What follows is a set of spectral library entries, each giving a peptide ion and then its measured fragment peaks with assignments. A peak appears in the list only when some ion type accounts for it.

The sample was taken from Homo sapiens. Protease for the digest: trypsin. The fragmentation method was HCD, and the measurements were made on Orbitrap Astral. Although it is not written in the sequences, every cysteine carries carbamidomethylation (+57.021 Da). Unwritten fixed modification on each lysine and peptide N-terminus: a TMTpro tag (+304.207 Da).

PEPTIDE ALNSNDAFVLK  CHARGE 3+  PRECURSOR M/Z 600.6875
120.0802: 90% <imm. F>
230.0770: 8% <int. ND>
305.2140: 8% <whole tag>
376.2516: 46% <b1>
451.3192: 88% <y1>
489.3347: 61% <b2>
564.4019: 100% <y2>
603.3766: 74% <b3>
663.4683: 33% <y3>
690.4062: 16% <b4>
919.4760: 24% <b6>
990.5197: 25% <b7>
1137.5847: 15% <b8>
How sure: 99%

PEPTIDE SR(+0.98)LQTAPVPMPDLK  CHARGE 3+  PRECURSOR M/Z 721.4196
169.1327: 44% <int. PV-CO>
185.0917: 8% <int. PD-CO>
197.1278: 10% <int. PV>
201.1051: 42% <int. PM-CO>
213.0861: 23% <int. PD>
229.0995: 23% <int. PM>
305.2125: 9% <whole tag>
388.7444: 39% <y4(2+)>
392.2468: 8% <b1>
437.2565: 28% <b5-H2O(2+)>
446.2622: 11% <b5(2+)>
451.3194: 43% <y1>
472.7791: 12% <b6-H2O(2+)>
502.7908: 8% <y6(2+)>
532.3053: 20% <b2-NH3>
549.3330: 19% <b2>
564.4025: 52% <y2>
645.3839: 20% <b3-NH3>
662.4143: 35% <b3>
679.4324: 31% <y3>
776.4816: 100% <y4>
790.4729: 17% <b4>
873.5106: 12% <b5-H2O>
891.5175: 19% <b5>
907.5231: 8% <y5>
944.5530: 12% <b6-H2O>
962.5556: 24% <b6>
1004.5746: 39% <y6>
1158.6802: 18% <b8>
1200.6882: 8% <y8>
How sure: 90%

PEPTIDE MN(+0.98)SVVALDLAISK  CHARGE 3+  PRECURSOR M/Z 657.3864
300.1537: 58% <int. ALD>
451.3191: 100% <y1>
538.3505: 98% <y2>
551.2820: 49% <b2>
638.3155: 27% <b3>
651.4357: 52% <y3>
719.3716: 25% <b4-H2O>
737.3848: 80% <b4>
836.4454: 50% <b5>
907.4828: 37% <b6>
1135.5961: 61% <b8>
How sure: 98%